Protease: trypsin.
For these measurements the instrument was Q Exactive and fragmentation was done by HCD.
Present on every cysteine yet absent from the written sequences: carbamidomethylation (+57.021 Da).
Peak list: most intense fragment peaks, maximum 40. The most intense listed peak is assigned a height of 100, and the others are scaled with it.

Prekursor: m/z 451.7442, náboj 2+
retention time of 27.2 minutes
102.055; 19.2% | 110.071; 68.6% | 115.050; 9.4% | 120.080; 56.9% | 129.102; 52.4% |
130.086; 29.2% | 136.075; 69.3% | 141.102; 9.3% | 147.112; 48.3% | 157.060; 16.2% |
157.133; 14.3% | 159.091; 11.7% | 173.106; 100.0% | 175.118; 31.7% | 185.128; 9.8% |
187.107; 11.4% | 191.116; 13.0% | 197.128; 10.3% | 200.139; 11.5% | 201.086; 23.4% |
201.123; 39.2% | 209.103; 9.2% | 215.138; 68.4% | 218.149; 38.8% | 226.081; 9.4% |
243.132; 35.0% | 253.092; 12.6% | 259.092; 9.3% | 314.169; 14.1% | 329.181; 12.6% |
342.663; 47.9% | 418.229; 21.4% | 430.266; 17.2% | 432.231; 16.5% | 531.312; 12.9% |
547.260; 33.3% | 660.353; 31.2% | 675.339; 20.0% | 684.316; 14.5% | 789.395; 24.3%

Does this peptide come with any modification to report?
No, none to report.

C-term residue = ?
The residue is lysine (K).

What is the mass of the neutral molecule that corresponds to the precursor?
Result 901.474 Da; calc: (m/z − 1.00728) × 2.

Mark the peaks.
- 147.112: y1
- 218.149: y2
- 418.229: y4
- 531.312: y5
- 660.353: y6
- 789.395: y7
- 243.132: b2
- 129.102: y1-18
- 130.086: y1-17
- 200.139: y2-18
- 201.123: y2-17
- 329.181: y3-18
- 215.138: a2
- 314.169: int ELA
- 102.055: imm(E)

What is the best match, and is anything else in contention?
#1 IEELAEAK: high

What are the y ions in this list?
y1, y2, y4, y5, y6 and y7.